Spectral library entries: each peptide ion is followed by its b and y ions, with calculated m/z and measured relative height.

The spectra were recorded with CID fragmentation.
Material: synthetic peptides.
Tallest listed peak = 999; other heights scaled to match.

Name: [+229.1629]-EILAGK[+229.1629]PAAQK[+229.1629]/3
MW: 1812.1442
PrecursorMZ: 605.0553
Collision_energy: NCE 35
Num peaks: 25
188.6415 20 y1++
288.1894 10 y3++
359.2128 200 b1+
372.2343 40 y5++
376.2757 190 y1+
472.2969 190 b2+
504.3343 130 y2+
535.8524 999 b6++
550.8632 70 y6++
575.3714 210 y3+
579.3740 330 y7++
584.3787 280 b7++
585.3809 250 b3+
614.8925 190 y8++
619.8973 130 b8++
646.4086 70 y4+
655.4158 100 b9++
656.4180 220 b4+
671.4346 410 y9++
713.4395 50 b5+
719.4451 140 b10++
727.9766 300 y10++
743.4613 689 y5+
1070.6974 50 b6+
1157.7407 10 y7+

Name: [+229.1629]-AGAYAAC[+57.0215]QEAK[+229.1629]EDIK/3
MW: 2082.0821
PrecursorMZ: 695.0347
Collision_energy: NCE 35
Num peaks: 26
260.1969 80 y2+
375.2238 10 y3+
429.2659 20 b3+
466.7843 20 y6++
504.2664 20 y4+
531.3057 10 y7++
592.3292 40 b4+
595.3349 30 y8++
663.3663 120 b5+
675.3503 80 y9++
710.8688 10 y10++
734.4034 90 b6+
746.3874 10 y11++
790.4188 90 b11++
827.9190 20 y12++
854.9401 80 b12++
861.5243 20 y5+
863.4376 140 y13++
891.9483 20 y14++
894.4341 30 b7+
912.4536 999 b13++
932.5614 40 y6+
968.9956 130 b14++
1022.4927 10 b8+
1061.6040 10 y7+
1151.5353 20 b9+

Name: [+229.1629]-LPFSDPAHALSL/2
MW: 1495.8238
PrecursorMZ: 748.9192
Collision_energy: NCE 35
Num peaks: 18
306.1792 20 y6++
343.2543 80 b1+
540.3140 50 y5+
547.7952 240 b8++
577.7957 50 y11++
583.3138 999 b9++
587.3754 40 b3+
611.3511 10 y6+
639.8558 410 b10++
674.4075 370 b4+
683.3718 689 b11++
708.4039 280 y7+
789.4344 559 b5+
823.4308 10 y8+
910.4629 30 y9+
957.5243 160 b7+
1094.5833 40 b8+
1154.5841 70 y11+

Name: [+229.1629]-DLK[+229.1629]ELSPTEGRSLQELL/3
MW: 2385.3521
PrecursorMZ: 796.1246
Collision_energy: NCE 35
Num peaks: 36
345.1971 310 b1+
408.2732 172 b3++
458.2812 69 b2+
472.7945 999 b4++
529.3365 861 b5++
572.8525 654 b6++
573.3117 551 y10++
615.3712 34 y5+
621.3789 69 b7++
665.3541 69 y12++
671.9028 448 b8++
702.4033 69 y6+
721.8961 103 y13++
736.4241 586 b9++
764.9348 413 b10++
786.4174 69 y14++
815.5391 69 b3+
842.9854 138 b11++
858.5043 34 y7+
886.5013 103 b12++
915.5258 413 y8+
943.0434 69 b13++
944.5817 138 b4+
965.0463 103 y15++
1007.0727 172 b14++
1021.5884 654 y16++
1044.5684 69 y9+
1057.6658 241 b5+
1071.5940 654 b15++
1128.1360 103 b16++
1144.6978 138 b6+
1145.6161 138 y10+
1242.6688 586 y11+
1329.7009 310 y12+
1442.7849 138 y13+
1571.8275 34 y14+

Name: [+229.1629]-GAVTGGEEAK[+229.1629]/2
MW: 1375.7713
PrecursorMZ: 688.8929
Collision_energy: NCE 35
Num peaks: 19
287.1917 120 b1+
358.2288 470 b2+
376.2757 320 y1+
447.3128 669 y2+
457.2972 739 b3+
510.2822 30 y8++
558.3448 460 b4+
576.3555 360 y3+
615.3663 160 b5+
672.3878 280 b6+
705.3980 100 y4+
762.4195 170 y5+
801.4304 480 b7+
819.4410 470 y6+
920.4886 999 y7+
930.4730 699 b8+
1001.5101 330 b9+
1019.5571 450 y8+
1090.5941 100 y9+

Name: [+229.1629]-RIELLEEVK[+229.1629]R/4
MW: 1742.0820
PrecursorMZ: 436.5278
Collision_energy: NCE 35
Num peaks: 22
175.1190 160 y1+
193.6393 40 b1++
266.6920 20 y2++
314.7026 250 b3++
316.2263 490 y3++
371.2447 100 b4++
372.5710 20 y7+++
380.7476 460 y4++
386.2713 60 b1+
427.7867 140 b5++
445.2689 150 y5++
492.3080 410 b6++
499.3554 10 b2+
501.8109 340 y6++
523.6641 999 b9+++
556.8293 500 b7++
558.3529 340 y7++
606.3635 100 b8++
622.8742 60 y8++
628.3979 10 b3+
679.4163 60 y9++
854.5661 10 b5+

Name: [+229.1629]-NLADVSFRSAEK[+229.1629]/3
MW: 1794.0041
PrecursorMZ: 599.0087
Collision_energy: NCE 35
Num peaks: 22
344.2131 50 b1+
376.2757 80 y1+
410.2479 10 y5++
457.2972 40 b2+
483.7821 20 y6++
505.3183 50 y2+
527.2982 20 y7++
528.3343 50 b3+
566.8193 90 b8++
576.3555 999 y3+
610.3353 10 b9++
634.3458 30 y9++
643.3613 639 b4+
645.8538 50 b10++
663.3875 140 y4+
669.8644 50 y10++
710.3751 80 b11++
726.4064 70 y11++
742.4297 60 b5+
819.4886 340 y5+
829.4617 50 b6+
976.5301 10 b7+